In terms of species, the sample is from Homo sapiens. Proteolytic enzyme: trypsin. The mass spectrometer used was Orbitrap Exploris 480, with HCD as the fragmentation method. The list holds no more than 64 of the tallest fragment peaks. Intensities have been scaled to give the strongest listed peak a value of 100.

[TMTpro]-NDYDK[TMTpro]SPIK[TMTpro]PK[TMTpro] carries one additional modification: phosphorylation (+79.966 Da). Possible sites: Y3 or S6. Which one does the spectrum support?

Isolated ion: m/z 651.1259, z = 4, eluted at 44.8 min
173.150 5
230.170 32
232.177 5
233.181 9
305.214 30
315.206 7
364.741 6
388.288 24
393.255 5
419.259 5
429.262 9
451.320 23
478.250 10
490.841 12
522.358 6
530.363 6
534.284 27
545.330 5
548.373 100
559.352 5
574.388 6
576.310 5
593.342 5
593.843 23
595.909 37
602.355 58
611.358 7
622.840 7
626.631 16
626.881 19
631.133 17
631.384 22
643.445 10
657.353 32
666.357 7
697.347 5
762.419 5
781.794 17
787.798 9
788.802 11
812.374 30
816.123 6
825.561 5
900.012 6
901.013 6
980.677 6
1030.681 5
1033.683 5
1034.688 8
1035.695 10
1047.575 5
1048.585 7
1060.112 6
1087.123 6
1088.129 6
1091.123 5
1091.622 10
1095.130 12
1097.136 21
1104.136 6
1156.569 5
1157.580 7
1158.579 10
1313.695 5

The observation of b5++ at 622.840 and b4+ at 812.374 is consistent with S6 and inconsistent with Y3. The answer is S6, corresponding to [TMTpro]-NDYDK[TMTpro]S[Phospho]PIK[TMTpro]PK[TMTpro].

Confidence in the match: almost certain, 99%
Marked peaks: [(305.214, "cleaved tag"), (419.259, "b1+"), (451.320, "y1+"), (490.841, "y3++"), (530.363, "y2-H2O+"), (534.284, "b2+"), (548.373, "y2+"), (595.909, "y5++"), (622.840, "b5++"), (626.631, "p-H3PO4++++"), (626.881, "p-H3PO4++++ isotope"), (643.445, "int. PIK[TMTpro]"), (657.353, "b6-H3PO4++"), (697.347, "b3+"), (762.419, "b8-H3PO4++"), (812.374, "b4+"), (980.677, "y3+"), (1313.695, "b6-H3PO4+")]